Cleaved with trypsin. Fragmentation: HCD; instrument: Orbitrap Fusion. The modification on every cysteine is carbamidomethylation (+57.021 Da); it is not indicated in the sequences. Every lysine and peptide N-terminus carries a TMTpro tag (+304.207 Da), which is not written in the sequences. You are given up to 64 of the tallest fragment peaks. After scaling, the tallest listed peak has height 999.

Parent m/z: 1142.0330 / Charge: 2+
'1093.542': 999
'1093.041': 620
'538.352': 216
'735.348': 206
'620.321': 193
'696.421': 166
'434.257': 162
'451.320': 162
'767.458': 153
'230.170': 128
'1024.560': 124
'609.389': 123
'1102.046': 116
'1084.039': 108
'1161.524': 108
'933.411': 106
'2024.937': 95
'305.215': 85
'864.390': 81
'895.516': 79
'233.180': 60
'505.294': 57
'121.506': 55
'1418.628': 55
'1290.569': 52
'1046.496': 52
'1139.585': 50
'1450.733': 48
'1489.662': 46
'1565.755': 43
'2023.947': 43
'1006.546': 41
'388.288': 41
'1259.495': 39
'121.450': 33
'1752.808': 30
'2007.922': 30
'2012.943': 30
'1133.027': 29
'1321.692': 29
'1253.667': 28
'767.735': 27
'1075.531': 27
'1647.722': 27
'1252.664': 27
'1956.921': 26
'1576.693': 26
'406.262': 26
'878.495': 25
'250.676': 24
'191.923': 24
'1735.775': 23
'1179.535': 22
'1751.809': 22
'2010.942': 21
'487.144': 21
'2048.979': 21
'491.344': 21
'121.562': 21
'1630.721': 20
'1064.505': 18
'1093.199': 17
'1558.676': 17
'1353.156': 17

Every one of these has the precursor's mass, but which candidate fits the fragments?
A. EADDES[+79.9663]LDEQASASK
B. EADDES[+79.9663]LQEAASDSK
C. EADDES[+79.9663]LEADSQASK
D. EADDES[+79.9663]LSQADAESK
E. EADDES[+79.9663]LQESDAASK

A - EADDES[+79.9663]LDEQASASK. Series b and y, matched ions: 15 for A, 9 for B, 10 for C, 9 for D and 10 for E.

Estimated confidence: 0.99
Labelled peaks: cleaved tag (305.215); a1 (406.262); b1 (434.257); y1 (451.320); b2 (505.294); y2 (538.352); y3 (609.389); b3 (620.321); y4 (696.421); b4 (735.348); y5 (767.458); b5 (864.390); y6-NH3 (878.495); y6 (895.516); b6-H3PO4 (933.411); y7-H2O (1006.546); y7 (1024.560); b7-H3PO4 (1046.496); precursor-H3PO4 2+ (1093.041); precursor-H3PO4 2+ iso1 (1093.542); precursor-H2O 2+ (1133.027); y8 (1139.585); b8-H3PO4 (1161.524); y9 (1252.664); y9 iso1 (1253.667); b8 (1259.495); b9-H3PO4 (1290.569); y10-H3PO4 (1321.692); b10-H3PO4 (1418.628); y11-H3PO4 (1450.733); b11-H3PO4 (1489.662); y12-H3PO4 (1565.755); b12-H3PO4 (1576.693); b13-H3PO4 (1647.722)